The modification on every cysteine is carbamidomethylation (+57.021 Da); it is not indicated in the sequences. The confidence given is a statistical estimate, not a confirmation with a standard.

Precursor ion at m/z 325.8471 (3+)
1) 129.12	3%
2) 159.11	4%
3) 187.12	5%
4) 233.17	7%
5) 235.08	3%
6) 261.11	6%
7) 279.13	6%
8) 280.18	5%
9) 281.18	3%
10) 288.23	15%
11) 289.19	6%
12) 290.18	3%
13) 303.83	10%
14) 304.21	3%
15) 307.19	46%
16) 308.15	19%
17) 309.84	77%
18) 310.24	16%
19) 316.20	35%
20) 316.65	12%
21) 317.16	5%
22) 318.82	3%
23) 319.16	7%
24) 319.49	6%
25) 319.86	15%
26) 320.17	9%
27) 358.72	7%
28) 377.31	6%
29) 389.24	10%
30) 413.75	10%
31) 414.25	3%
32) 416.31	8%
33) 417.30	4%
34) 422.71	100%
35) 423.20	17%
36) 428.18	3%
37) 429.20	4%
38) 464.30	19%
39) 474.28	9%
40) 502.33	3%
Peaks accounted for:
  422.71 y7(2+)
  319.86 prec-H2O(3+)
  288.23 y2
  413.75 y7-H2O(2+)
  474.28 y4
  358.72 y6(2+)
  502.33 b4
Proposed peptides:
1. MKLEGELR (secure, 98%)
Precursor error: -2.5 ppm; Intensity explained: 30%; Bond coverage: 4 of 7; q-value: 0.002; Stretches of unproven order: L3-E4, G5-E6, L7-R8

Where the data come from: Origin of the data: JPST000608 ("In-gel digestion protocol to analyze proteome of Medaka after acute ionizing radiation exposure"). Protease for the digest: trypsin. The fragment scans are low resolution (about ±0.5 m/z).